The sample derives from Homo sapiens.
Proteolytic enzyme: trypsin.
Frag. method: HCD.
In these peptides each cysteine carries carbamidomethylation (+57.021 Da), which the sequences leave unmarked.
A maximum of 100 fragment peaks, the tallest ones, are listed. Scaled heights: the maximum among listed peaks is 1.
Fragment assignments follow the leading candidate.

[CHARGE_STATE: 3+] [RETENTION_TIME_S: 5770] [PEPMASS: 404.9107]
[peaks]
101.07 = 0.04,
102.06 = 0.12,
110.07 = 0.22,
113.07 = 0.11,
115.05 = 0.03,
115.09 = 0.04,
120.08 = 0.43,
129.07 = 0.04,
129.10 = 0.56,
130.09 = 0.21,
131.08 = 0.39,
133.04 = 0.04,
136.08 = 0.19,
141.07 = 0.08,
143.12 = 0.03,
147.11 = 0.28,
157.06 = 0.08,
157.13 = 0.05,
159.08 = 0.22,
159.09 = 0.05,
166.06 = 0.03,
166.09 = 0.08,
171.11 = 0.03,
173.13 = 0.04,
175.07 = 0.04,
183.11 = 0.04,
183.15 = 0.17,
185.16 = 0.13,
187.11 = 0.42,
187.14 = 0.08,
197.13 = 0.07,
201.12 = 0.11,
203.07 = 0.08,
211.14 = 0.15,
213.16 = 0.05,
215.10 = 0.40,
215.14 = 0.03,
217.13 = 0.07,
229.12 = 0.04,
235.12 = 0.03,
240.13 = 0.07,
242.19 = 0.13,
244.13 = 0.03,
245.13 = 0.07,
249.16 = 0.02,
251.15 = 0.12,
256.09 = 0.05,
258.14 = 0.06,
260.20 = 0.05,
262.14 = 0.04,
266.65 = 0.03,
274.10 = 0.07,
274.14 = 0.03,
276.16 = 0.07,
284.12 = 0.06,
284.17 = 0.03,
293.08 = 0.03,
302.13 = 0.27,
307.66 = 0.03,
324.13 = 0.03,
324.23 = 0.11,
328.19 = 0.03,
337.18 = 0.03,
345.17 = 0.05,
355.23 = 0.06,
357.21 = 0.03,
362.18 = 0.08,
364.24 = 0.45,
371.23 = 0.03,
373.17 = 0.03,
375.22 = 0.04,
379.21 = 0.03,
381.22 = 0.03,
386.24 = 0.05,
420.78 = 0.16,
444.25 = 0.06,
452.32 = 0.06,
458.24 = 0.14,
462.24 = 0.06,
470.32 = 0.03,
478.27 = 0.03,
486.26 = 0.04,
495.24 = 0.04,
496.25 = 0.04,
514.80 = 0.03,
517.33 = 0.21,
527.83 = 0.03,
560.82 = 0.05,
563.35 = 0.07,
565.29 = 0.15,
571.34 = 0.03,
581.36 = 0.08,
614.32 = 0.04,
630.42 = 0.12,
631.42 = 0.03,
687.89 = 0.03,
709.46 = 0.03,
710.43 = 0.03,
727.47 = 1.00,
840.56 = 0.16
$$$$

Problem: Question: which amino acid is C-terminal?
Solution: K (lysine).

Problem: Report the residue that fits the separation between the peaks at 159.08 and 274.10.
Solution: Gap 115.02: aspartate (D), residue mass 115.03.

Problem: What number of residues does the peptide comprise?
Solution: It has 11 residues.

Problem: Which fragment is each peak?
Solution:
| m/z | ion |
|---|---|
| 727.47 | y6+ |
| 129.10 | y1-H2O+ |
| 364.24 | y6++ |
| 131.08 | a2+ |
| 147.11 | y1+ |
| 302.13 | internal SDV |
| 159.08 | b2+ |
| 130.09 | y1-NH3+ |
| 517.33 | y4+ |
| 840.56 | y7+ |
| 420.78 | y7++ |
| 565.29 | b6-H2O+ |
| 630.42 | y5+ |
| 102.06 | E immonium |
| 324.23 | internal LPI |
| 581.36 | internal PILKE |
| 141.07 | b2-H2O+ |
| 276.16 | y2+ |
| 274.10 | b3+ |
| 284.12 | internal SDV-H2O |
| 452.32 | internal PILK |
| 355.23 | y6-H2O++ |
| 258.14 | y2-H2O+ |
| 345.17 | a4+ |
| 256.09 | b3-H2O+ |
| 386.24 | y3-H2O+ |
| 486.26 | b5+ |
| 373.17 | b4+ |
| 527.83 | y9++ |
| 571.34 | y10++ |
| 328.19 | internal DVL |
| 709.46 | y6-H2O+ |
| 470.32 | y8++ |
| 710.43 | y6-NH3+ |

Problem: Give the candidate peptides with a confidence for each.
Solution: ASDVLPILKEK
Probability correct: 99%

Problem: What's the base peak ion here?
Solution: It is y6+ at m/z 727.47: the last 6 residues (PILKEK), charge 1+.

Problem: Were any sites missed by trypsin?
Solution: 1, located after K9.